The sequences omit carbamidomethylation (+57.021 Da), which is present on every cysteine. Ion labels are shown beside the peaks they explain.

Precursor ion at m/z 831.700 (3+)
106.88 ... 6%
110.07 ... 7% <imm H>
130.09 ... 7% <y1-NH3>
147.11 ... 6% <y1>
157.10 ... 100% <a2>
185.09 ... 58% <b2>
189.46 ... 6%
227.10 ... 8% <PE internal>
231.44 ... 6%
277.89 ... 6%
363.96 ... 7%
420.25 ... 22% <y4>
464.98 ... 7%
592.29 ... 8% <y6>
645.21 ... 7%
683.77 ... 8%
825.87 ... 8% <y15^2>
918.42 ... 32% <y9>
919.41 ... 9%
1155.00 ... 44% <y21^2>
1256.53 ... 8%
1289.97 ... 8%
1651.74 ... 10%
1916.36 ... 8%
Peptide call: SPPESESEPYTFSHPNN[Deamidated]GDVSSK
Chance of being right: 0.80
Next best: SPPESESEPYTFSHPN[Deamidated]NGDVSSK 0.10
The doubt is over which residue is modified.

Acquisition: Source organism: Homo sapiens. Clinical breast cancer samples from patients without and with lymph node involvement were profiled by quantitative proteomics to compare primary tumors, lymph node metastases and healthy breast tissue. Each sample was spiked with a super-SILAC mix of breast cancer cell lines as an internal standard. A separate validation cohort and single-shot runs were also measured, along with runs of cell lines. Sample details: strain: HMEC; material: cell line. Enzyme used for proteolysis: trypsin. The data were collected using HCD fragmentation.